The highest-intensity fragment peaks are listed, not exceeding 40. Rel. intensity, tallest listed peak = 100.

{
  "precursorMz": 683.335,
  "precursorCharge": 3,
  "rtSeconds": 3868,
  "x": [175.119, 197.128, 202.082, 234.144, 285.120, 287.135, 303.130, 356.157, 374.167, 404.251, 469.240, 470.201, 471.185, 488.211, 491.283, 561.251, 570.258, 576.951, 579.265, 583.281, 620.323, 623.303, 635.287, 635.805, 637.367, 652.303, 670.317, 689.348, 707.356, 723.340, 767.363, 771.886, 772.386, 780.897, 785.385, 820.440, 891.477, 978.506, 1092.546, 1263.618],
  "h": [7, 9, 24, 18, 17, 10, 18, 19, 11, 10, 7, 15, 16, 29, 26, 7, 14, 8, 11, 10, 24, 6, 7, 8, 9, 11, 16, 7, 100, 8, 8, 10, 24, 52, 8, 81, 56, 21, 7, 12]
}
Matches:
* SNTANPSLGNNSALSESGLSK, probability 0.99
Modified residues: none
Molecular formula: C82H138N26O35
Bond coverage: 14 of 20
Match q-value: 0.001
Neutral mass: 2046.983 Da
Fragment annotation: 234.144 [y2 +SK], 404.251 [y4 +GL], 491.283 [y5 +S], 620.323 [y6 +E], 707.356 [y7 +S], 820.440 [y8 +L], 891.477 [y9 +A], 978.506 [y10 +S], 1092.546 [y11 +N], 1263.618 [y13 +GN], 780.897 [y16^2 +PSL], 202.082 [b2 +SN], 303.130 [b3 +T], 374.167 [b4 +A], 488.211 [b5 +N], 785.385 [b8 +PSL], 689.348 [y7-H2O], 623.303 [y13-H2O^2], 771.886 [y16-H2O^2], 772.386 [y16-NH3^2], 285.120 [b3-H2O], 356.157 [b4-H2O], 470.201 [b5-H2O], 471.185 [b5-NH3], 767.363 [b8-H2O], 287.135 [internal-NTA], 469.240 [internal-PSLGN], 583.281 [internal-PSLGNN]

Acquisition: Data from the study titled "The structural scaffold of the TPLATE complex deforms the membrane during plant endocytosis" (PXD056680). Organism: Arabidopsis thaliana. The study determines the structure and flexibility of the plant TPLATE endocytic complex by integrative structural approaches including crosslinking mass spectrometry. Proteolysis: trypsin.